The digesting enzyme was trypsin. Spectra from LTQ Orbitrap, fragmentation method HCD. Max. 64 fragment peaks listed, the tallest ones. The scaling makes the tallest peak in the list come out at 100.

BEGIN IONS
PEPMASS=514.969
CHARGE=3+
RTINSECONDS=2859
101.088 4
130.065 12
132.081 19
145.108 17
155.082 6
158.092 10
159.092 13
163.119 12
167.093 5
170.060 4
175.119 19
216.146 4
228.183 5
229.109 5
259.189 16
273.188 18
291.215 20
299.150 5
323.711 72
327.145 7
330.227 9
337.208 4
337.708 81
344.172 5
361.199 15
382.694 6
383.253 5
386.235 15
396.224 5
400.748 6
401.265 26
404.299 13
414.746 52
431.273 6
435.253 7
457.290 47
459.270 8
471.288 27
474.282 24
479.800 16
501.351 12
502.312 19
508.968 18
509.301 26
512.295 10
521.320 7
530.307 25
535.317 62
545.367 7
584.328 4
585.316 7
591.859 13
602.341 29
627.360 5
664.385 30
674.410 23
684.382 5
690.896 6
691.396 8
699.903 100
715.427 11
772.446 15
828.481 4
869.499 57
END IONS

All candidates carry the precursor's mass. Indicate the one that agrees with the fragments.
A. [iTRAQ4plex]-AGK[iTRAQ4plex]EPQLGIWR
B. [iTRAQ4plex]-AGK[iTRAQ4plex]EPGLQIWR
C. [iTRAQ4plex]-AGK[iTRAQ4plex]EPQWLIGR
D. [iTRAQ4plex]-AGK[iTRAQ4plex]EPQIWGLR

B, [iTRAQ4plex]-AGK[iTRAQ4plex]EPGLQIWR.

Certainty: 99%
Marked peaks: {"whole tag": 145.108, "internal PG": 155.082, "y1-NH3": 158.092, "imm W": 159.092, "y1": 175.119, "b1": 216.146, "b3^2+": 273.188, "internal GK[iTRAQ4plex]": 330.227, "b4^2+": 337.708, "y2-NH3": 344.172, "y2": 361.199, "b5^2+": 386.235, "internal PGLQ": 396.224, "b6^2+": 414.746, "y7^2+": 435.253, "internal GK[iTRAQ4plex]E": 459.270, "b7^2+": 471.288, "y3": 474.282, "p-H2O^3+": 508.968, "p-NH3^3+": 509.301, "b8^2+": 535.317, "b3": 545.367, "y4-H2O": 584.328, "y4-NH3": 585.316, "b9^2+": 591.859, "y4": 602.341, "y9-NH3^2+": 627.360, "y10^2+": 664.385, "b4": 674.410, "y5": 715.427, "y6": 772.446, "b6": 828.481, "y7": 869.499}